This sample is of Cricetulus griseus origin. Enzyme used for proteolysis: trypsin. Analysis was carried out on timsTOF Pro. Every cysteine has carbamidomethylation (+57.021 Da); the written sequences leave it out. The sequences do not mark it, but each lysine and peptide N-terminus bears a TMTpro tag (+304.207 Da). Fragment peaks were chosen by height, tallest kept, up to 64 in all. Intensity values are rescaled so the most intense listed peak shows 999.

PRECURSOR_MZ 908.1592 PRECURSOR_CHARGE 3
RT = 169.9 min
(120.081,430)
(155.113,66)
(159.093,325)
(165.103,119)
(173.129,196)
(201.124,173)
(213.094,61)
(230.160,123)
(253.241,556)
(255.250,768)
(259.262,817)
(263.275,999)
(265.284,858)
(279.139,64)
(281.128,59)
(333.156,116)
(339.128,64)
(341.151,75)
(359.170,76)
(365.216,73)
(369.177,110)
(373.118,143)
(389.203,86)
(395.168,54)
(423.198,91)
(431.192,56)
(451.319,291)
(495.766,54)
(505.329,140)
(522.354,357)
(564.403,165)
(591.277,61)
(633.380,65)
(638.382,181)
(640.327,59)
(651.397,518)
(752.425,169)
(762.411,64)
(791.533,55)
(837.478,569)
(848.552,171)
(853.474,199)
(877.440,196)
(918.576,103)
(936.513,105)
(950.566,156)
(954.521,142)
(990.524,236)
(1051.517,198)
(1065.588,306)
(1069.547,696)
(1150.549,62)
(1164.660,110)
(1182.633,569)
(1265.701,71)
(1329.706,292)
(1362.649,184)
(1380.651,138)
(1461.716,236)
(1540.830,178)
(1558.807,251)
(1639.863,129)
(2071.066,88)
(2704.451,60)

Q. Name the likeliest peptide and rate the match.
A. YGINTTDIFQTVDLWEAK - 99%

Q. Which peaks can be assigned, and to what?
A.
| m/z | ion |
|---|---|
| 120.081 | immonium F |
| 159.093 | immonium W |
| 173.129 | internal TV-CO |
| 201.124 | internal TV |
| 451.319 | y_1 |
| 505.329 | y_2-NH3 |
| 522.354 | y_2 |
| 638.382 | b_3 |
| 651.397 | y_3 |
| 752.425 | b_4 |
| 762.411 | y_10-NH3^2 |
| 837.478 | y_4 |
| 853.474 | b_5 |
| 936.513 | b_6-H2O |
| 950.566 | y_5 |
| 954.521 | b_6 |
| 1065.588 | y_6 |
| 1069.547 | b_7 |
| 1164.660 | y_7 |
| 1182.633 | b_8 |
| 1265.701 | y_8 |
| 1329.706 | b_9 |
| 1540.830 | y_10 |
| 1558.807 | b_11 |
| 1639.863 | b_12-H2O |

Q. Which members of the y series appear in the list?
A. y1, y2, y3, y4, y5, y6, y7, y8 and y10.

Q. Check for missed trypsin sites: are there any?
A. None were missed.

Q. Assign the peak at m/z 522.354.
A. m/z 522.354 is y_2: the last 2 residues (AK), charge 1+.

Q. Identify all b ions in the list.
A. b3, b4, b5, b6, b7, b8, b9 and b11.